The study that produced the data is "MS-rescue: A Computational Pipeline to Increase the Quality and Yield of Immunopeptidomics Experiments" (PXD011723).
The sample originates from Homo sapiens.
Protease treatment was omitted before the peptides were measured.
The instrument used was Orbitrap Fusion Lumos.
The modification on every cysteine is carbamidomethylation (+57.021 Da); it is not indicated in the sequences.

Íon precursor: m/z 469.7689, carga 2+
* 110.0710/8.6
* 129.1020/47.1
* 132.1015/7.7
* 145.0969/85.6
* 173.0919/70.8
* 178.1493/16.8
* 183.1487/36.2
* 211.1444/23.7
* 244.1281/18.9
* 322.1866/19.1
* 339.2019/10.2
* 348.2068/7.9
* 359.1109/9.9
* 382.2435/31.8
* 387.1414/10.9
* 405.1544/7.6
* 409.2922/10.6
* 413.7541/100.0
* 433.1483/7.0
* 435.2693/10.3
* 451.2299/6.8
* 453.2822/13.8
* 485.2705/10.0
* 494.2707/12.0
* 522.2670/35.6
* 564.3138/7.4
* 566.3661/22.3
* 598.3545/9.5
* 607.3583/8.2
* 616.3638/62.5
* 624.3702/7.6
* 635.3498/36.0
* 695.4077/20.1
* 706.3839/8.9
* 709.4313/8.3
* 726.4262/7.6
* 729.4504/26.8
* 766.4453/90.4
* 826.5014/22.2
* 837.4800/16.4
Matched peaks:
- H immonium, 110.0710
- y1, 132.1015
- a2, 145.0969
- b2, 173.0919
- b3, 244.1281
- int LAH, 322.1866
- y6-H2O++, 339.2019
- y6++, 348.2068
- y3, 382.2435
- y4-H2O, 435.2693
- int ELAH, 451.2299
- y4, 453.2822
- y5, 566.3661
- y6, 695.4077
- y7, 766.4453
- y8, 837.4800
Peptide: TAAELAHIL
Confidence: very high, 99%
PTMs: none
Molecular formula: C42H71N11O13
Calculated mass: 937.5233 Da
Share of listed intensity explained: 45%
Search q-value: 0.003
From protein: MAGUK p55 subfamily member 2 (MPP2, Q14168)
Protein positions: 111-119
Residues whose order the peaks leave open: H7-I8